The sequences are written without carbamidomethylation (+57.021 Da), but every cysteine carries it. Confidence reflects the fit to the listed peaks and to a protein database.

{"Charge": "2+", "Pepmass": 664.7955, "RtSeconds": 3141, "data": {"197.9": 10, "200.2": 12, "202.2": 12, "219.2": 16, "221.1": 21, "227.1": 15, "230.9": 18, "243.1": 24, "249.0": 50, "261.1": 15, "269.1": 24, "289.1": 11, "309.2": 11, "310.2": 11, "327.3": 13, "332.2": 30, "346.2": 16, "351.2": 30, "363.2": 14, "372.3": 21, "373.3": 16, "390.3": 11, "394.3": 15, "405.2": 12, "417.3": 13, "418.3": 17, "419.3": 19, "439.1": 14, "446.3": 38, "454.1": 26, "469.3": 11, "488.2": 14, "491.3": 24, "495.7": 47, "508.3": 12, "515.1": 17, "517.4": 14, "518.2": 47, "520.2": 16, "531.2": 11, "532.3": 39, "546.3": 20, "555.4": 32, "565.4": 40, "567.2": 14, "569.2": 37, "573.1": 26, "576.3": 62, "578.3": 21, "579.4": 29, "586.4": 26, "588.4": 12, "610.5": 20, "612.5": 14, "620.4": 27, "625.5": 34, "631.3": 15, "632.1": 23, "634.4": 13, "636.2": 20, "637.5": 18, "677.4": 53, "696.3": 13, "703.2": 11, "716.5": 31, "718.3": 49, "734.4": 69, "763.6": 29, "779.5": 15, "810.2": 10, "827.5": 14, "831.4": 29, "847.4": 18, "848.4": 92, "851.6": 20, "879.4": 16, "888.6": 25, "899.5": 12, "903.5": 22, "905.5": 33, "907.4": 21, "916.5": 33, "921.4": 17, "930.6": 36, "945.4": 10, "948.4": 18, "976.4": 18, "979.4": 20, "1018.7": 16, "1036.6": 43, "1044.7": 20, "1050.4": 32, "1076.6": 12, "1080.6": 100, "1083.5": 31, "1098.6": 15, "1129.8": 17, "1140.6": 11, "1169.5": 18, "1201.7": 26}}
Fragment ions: y_10 (1080.6), y_8 (848.4), y_7 (734.4), y_5 (576.3), y_6 (677.4), b_2 (249.0), b_3-H2O (332.2), y_8-NH3 (831.4), b_5-NH3 (578.3), y_3-H2O (372.3), a_2 (221.1), y_9 (979.4), b_9-H2O (921.4), y_2 (261.1), b_6-H2O (634.4), y_3 (390.3)
Possible identities: {"TFTMNGTEGENK": "99%"}
Modified residues: none; Formula: C54H85N15O22S; Mass error: +3.8 ppm; Neutral mass: 1327.576 Da

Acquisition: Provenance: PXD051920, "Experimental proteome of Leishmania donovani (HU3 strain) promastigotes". The sample is from Leishmania donovani. Recorded for this sample: strain: HU3; material: promastigote cells; time: mid-logarithmic growth phase; medium: RPMI with 10% fetal bovine serum and hemin. Proteins were digested with trypsin. These spectra were measured on LTQ Orbitrap Velos. Low-resolution MS/MS; allow 0.5 m/z on fragment masses.